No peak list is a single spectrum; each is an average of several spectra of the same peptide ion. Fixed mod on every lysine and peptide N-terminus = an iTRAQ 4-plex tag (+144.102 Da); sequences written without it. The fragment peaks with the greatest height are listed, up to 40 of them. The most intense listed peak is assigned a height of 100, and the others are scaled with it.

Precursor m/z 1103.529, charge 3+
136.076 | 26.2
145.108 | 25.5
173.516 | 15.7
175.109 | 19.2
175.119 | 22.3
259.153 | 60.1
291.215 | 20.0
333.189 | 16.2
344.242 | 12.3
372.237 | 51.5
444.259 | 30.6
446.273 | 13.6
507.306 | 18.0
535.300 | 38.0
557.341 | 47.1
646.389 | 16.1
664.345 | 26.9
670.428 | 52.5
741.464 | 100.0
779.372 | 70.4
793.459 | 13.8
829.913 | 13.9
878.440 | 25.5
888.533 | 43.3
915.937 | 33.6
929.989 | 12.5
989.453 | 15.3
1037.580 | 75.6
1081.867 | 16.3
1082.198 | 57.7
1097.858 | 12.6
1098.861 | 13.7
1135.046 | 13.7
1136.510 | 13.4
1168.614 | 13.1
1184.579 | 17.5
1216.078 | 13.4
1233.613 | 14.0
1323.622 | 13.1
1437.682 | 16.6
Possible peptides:
- NLYEDVYSEEKGDM[Oxidation]YMPFFTVLGTR [good, 95%]
- NLYEDVYSEEKGDMYM[Oxidation]PFFTVLGTR [speculative, 5%]
Too few site-determining ions to place the modification firmly.
Calculated monoisotopic mass: 3307.5661 Da | Share of listed intensity explained: 61% | Protein: Glideosome-associated protein 50 (GAP50, Q8I2X3)
Interpreted peaks, taking the likeliest candidate:
136.076 | 26.2 "immonium Y"
145.108 | 25.5 "whole tag"
173.516 | 15.7 "?"
175.109 | 19.2 "?"
175.119 | 22.3 "y1"
259.153 | 60.1 "b1"
291.215 | 20.0 "?"
333.189 | 16.2 "y3"
344.242 | 12.3 "a2"
372.237 | 51.5 "b2"
444.259 | 30.6 "?"
446.273 | 13.6 "y4"
507.306 | 18.0 "a3"
535.300 | 38.0 "b3"
557.341 | 47.1 "?"
646.389 | 16.1 "y6"
664.345 | 26.9 "b4"
670.428 | 52.5 "?"
741.464 | 100.0 "?"
779.372 | 70.4 "b5"
793.459 | 13.8 "y7"
829.913 | 13.9 "b11^2"
878.440 | 25.5 "b6"
888.533 | 43.3 "?"
915.937 | 33.6 "b13^2"
929.989 | 12.5 "?"
989.453 | 15.3 "b14^2"
1037.580 | 75.6 "y9"
1081.867 | 16.3 "?"
1082.198 | 57.7 "p-CH4SO^3"
1097.858 | 12.6 "p-NH3^3"
1098.861 | 13.7 "?"
1135.046 | 13.7 "?"
1136.510 | 13.4 "b16^2"
1168.614 | 13.1 "y10"
1184.579 | 17.5 "?"
1216.078 | 13.4 "y19^2"
1233.613 | 14.0 "?"
1323.622 | 13.1 "?"
1437.682 | 16.6 "?"

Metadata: This one is from Plasmodium falciparum. MS/MS fragmentation: HCD.